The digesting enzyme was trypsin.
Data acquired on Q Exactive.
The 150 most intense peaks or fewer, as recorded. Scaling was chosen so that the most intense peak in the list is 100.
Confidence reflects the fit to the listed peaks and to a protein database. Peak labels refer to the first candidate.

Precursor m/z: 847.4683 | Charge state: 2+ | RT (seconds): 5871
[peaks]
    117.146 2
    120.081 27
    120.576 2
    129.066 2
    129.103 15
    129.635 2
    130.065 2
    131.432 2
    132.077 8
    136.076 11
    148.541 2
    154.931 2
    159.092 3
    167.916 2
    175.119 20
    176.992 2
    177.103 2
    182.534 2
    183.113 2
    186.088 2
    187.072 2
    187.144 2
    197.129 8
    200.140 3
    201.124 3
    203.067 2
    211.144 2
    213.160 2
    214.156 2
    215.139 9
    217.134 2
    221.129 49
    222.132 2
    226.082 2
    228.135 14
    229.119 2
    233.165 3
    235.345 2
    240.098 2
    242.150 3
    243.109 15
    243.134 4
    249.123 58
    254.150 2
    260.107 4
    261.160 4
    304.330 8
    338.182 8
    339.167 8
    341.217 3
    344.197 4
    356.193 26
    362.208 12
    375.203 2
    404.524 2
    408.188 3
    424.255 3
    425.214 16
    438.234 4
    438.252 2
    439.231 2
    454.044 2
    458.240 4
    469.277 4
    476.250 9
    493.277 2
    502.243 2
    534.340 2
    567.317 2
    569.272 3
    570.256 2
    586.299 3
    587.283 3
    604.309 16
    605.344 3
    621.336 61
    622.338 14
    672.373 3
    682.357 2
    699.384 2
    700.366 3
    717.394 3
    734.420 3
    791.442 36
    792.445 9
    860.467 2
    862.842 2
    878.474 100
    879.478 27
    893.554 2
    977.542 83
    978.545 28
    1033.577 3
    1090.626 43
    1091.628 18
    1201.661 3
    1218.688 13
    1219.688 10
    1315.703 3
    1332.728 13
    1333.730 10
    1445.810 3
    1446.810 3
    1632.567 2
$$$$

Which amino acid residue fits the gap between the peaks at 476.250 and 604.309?
That is a gap of 128.059, so it matches glutamine (Q) (residue mass 128.059).

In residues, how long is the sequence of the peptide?
15 amino acid residues.

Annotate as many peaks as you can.
120.081 = imm F, 136.076 = imm Y, 175.119 = y1, 197.129 = int. PV, 200.140 = int. LN-CO, 211.144 = int. LP, 213.160 = int. LV, 214.156 = int. QL-CO, 221.129 = a2, 222.132 = a2 iso1, 228.135 = int. LN, 233.165 = int. FL-CO, 242.150 = int. QL, 243.109 = int. NQ, 249.123 = b2, 261.160 = int. FL, 338.182 = y2, 341.217 = int. QLV, 344.197 = b3-H2O, 356.193 = int. LNQ, 362.208 = b3, 375.203 = int. FLN, 408.188 = y3-NH3, 425.214 = y3, 458.240 = b4-H2O, 469.277 = int. LNQL, 476.250 = b4, 586.299 = b5-H2O, 587.283 = b5-NH3, 604.309 = b5, 621.336 = y5, 622.338 = y5 iso1, 699.384 = b6-H2O, 700.366 = b6-NH3, 717.394 = b6, 734.420 = y6, 791.442 = y7, 792.445 = y7 iso1, 860.467 = y8-H2O, 878.474 = y8, 879.478 = y8 iso1, 977.542 = y9, 978.545 = y9 iso1, 1090.626 = y10, 1091.628 = y10 iso1, 1201.661 = y11-NH3, 1218.688 = y11, 1219.688 = y11 iso1, 1315.703 = y12-NH3, 1332.728 = y12, 1333.730 = y12 iso1, 1445.810 = y13, 1446.810 = y13 iso1

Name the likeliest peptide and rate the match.
TFLNQLVSGLPVSYR
P(correct): 99%

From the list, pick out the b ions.
b2, b3, b4, b5 and b6.

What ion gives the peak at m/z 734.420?
The peak at m/z 734.420 is the ion y6, which here means the last 6 residues (LPVSYR), charge 1+.